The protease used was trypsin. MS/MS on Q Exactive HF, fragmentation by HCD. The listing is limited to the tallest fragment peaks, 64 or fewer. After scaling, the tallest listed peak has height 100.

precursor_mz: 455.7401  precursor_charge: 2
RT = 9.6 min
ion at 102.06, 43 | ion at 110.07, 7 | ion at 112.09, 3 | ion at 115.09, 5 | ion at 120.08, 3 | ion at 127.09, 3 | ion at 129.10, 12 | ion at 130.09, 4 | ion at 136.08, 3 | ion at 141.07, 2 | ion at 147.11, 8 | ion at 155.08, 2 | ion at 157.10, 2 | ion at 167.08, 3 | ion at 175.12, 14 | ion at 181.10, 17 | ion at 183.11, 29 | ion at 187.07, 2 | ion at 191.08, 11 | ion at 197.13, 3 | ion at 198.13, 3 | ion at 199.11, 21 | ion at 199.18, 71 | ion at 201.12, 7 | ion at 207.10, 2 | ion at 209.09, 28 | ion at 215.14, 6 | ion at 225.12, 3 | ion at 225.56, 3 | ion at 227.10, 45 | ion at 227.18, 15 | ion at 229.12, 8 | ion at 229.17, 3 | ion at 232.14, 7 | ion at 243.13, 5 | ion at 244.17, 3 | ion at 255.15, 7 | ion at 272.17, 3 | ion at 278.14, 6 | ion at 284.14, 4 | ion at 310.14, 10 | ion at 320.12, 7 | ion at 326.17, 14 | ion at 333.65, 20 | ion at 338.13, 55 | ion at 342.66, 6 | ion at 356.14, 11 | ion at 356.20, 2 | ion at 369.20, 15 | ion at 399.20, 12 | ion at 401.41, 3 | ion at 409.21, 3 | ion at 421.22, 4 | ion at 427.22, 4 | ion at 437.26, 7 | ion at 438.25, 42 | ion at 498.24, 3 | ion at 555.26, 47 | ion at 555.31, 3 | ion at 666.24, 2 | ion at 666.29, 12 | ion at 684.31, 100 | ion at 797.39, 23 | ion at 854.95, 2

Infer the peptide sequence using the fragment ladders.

At charge 2+, a precursor m/z of 455.7401 gives a neutral mass of 909.466 Da.

Starting from water plus a proton (19.018), the y series reads from the C-terminus:
y1 175.12: +156.10 = R
y2 232.14: +57.02 = G
y3 369.20: +137.06 = H
y4 498.24: +129.04 = E
y5 555.26: +57.02 = G
y6 684.31: +129.05 = E
y7 797.39: +113.08 = L/I
Subtracting the last y ion from MH+: 113.08 = L/I

The matching peptide is LLEGEHGR; 909.467 Da is its calculated mass. Caveat: nothing in these steps tells L from I.

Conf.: very high
Peak assignments:
102.06: E immonium
110.07: H immonium
112.09: R-NH3 immonium
175.12: y1
187.07: internal EG
199.18: a2
215.14: internal LE-CO
225.12: internal LE-H2O
227.18: b2
232.14: y2
243.13: internal LE
278.14: y5^2
333.65: y6-H2O^2
342.66: y6^2
369.20: y3
399.20: y7^2
498.24: y4
555.26: y5
666.29: y6-H2O
684.31: y6
797.39: y7